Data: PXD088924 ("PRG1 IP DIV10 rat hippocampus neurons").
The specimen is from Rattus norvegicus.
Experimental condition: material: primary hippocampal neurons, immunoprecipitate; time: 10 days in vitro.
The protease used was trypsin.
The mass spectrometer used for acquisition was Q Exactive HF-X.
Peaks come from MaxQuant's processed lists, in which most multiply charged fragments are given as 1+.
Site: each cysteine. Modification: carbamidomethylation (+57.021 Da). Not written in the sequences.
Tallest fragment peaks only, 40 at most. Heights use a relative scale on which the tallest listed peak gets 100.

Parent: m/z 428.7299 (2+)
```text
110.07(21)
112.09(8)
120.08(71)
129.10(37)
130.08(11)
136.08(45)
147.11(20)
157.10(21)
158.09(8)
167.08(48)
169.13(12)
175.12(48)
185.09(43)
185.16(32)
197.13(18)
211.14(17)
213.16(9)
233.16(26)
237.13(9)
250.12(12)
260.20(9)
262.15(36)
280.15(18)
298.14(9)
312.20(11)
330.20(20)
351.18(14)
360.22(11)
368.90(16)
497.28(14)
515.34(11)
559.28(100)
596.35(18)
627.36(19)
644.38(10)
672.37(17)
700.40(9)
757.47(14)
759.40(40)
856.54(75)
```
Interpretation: PSLPAESR (very high)
Theoretical neutral mass: 855.4450 Da | Matched intensity: 37% | Source protein: Serine and arginine rich splicing factor 4 (Srsf4, G3V798) | Location: 446-453 | Observed mass: 855.445 Da
Peak annotations:
```text
110.07(21) unassigned
112.09(8) immonium R-NH3
120.08(71) unassigned
129.10(37) unassigned
130.08(11) unassigned
136.08(45) unassigned
147.11(20) unassigned
157.10(21) a2
158.09(8) y1-NH3
167.08(48) b2-H2O
169.13(12) unassigned
175.12(48) y1
185.09(43) b2
185.16(32) unassigned
197.13(18) unassigned
211.14(17) unassigned
213.16(9) unassigned
233.16(26) unassigned
237.13(9) unassigned
250.12(12) unassigned
260.20(9) unassigned
262.15(36) y2
280.15(18) unassigned
298.14(9) unassigned
312.20(11) unassigned
330.20(20) unassigned
351.18(14) unassigned
360.22(11) unassigned
368.90(16) unassigned
497.28(14) unassigned
515.34(11) unassigned
559.28(100) y5
596.35(18) unassigned
627.36(19) unassigned
644.38(10) unassigned
672.37(17) y6
700.40(9) unassigned
757.47(14) unassigned
759.40(40) y7
856.54(75) unassigned
```